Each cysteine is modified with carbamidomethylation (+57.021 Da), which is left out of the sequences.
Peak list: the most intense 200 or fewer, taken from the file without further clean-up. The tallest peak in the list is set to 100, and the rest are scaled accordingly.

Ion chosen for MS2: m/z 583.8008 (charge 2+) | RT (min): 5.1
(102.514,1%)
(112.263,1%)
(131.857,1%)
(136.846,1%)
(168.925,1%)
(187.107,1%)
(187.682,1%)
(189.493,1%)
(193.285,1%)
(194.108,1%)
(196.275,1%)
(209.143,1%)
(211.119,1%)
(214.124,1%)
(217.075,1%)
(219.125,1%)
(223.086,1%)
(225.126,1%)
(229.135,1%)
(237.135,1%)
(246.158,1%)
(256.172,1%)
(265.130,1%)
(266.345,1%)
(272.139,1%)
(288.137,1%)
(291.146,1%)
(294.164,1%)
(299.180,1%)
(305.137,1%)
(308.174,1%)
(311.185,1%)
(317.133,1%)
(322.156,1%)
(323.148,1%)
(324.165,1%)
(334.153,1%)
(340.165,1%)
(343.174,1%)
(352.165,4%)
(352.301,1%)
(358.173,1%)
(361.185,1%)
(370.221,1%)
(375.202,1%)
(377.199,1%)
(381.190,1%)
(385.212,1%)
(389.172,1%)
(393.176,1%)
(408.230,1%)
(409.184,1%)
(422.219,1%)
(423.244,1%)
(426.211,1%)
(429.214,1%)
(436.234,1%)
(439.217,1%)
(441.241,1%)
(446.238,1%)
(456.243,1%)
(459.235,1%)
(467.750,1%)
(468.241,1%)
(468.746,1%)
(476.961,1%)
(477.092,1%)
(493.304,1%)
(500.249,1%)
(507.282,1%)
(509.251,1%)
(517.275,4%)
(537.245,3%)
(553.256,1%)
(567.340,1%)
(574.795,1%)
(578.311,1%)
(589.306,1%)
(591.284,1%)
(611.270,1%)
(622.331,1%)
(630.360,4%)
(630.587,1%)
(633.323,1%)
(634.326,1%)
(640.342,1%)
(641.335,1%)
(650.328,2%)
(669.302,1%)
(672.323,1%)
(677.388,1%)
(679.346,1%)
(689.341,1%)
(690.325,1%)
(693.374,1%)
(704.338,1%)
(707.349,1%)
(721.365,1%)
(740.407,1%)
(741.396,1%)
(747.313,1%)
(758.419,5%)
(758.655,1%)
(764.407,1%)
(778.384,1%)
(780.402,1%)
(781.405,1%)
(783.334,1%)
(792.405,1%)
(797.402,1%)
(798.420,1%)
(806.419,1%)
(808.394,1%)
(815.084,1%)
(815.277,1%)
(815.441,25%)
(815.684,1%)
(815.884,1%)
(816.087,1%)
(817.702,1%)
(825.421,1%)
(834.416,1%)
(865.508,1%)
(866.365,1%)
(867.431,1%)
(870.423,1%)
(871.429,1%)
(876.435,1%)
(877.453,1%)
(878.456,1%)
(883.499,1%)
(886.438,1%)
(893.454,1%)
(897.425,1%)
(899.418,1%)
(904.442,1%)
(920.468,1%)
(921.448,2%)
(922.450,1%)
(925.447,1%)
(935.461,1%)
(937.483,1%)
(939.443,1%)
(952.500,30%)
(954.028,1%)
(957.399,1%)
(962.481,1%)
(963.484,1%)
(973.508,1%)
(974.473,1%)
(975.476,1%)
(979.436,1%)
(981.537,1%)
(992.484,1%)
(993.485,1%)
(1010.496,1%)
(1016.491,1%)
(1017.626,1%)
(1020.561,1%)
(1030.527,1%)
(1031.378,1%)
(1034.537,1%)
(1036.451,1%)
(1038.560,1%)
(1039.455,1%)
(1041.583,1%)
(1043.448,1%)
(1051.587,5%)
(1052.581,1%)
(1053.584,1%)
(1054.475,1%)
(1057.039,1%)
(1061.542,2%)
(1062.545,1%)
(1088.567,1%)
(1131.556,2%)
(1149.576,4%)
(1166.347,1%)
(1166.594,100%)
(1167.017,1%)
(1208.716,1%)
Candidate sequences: {"DVHGQIAAEAR": "99%"}
Mods: none
Monoisotopic mass: 1165.5840 Da
Precursor mass error: +2.6 ppm
Matched intensity: 88%
Observed mass: 1165.587 Da
Order not shown by the fragments: D1-V2
Peaks accounted for:
m/z 187.11: a2
m/z 237.14: VH internal
m/z 246.16: y2
m/z 323.15: HGQ internal
m/z 324.17: a3
m/z 334.15: b3-H2O
m/z 352.17: b3
m/z 358.17: y3-NH3
m/z 361.19: b7^2+
m/z 375.20: y3
m/z 381.19: a4
m/z 385.21: IAAE internal
m/z 409.18: b4
m/z 422.22: VHGQ internal
m/z 429.21: y4-NH3
m/z 436.23: HGQI internal
m/z 446.24: y4
m/z 467.75: y9-H2O^2+
m/z 468.24: y9-NH3^2+
m/z 468.75: y9-NH3^2+ isotope
m/z 500.25: y5-NH3
m/z 509.25: a5
m/z 517.28: y5
m/z 537.25: b5
m/z 574.80: prec-H2O^2+
m/z 622.33: a6
m/z 630.36: y6
m/z 650.33: b6
m/z 693.37: a7
m/z 704.34: b7-NH3
m/z 721.37: b7
m/z 740.41: y7-H2O
m/z 741.40: y7-NH3
m/z 758.42: y7
m/z 764.41: a8
m/z 792.41: b8
m/z 798.42: y8-NH3
m/z 815.44: y8
m/z 893.45: a9
m/z 921.45: b9
m/z 922.45: b9 isotope
m/z 952.50: y9
m/z 974.47: b10-H2O
m/z 975.48: b10-H2O isotope
m/z 992.48: b10
m/z 993.49: b10 isotope
m/z 1034.54: y10-NH3
m/z 1166.59: prec

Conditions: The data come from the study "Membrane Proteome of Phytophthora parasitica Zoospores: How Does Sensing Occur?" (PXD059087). The sample was prepared from Phytophthora nicotianae. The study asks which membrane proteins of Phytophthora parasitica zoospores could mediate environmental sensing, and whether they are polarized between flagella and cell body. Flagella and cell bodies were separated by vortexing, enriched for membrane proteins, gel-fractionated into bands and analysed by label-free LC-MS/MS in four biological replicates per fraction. The proteins were cleaved with trypsin. Spectrometer: timsTOF Pro.